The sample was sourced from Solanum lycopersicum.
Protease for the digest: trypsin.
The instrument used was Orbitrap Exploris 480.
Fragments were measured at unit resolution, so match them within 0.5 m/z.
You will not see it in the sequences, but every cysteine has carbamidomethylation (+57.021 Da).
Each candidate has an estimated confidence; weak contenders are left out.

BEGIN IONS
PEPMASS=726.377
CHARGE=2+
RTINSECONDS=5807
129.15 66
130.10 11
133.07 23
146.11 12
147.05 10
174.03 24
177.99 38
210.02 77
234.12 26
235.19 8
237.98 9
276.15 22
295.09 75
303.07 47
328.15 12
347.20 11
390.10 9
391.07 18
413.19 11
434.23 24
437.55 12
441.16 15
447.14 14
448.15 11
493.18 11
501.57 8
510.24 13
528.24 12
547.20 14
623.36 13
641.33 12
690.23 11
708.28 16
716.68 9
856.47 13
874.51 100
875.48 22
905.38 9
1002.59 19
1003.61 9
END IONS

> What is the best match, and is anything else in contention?
[Acetyl]-MEFKPTEISISK
Conf.: very high, 99%
Other possibilities: none

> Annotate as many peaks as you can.
y8 at 874.51; y1-H2O at 129.15; b2 at 303.07; y2 at 234.12; b1 at 174.03; y4 at 434.23; y8 13C at 875.48; y9 at 1002.59; y5 at 547.20; y8-H2O at 856.47; a1 at 146.11; y3 at 347.20; y1 at 147.05; b7 at 905.38; y9 13C at 1003.61

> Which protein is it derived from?
S-formylglutathione hydrolase (LOC101260331, A0A3Q7FYL1), residues 1 to 12.

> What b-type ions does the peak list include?
b1, b2 and b7.

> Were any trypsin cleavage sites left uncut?
None were missed.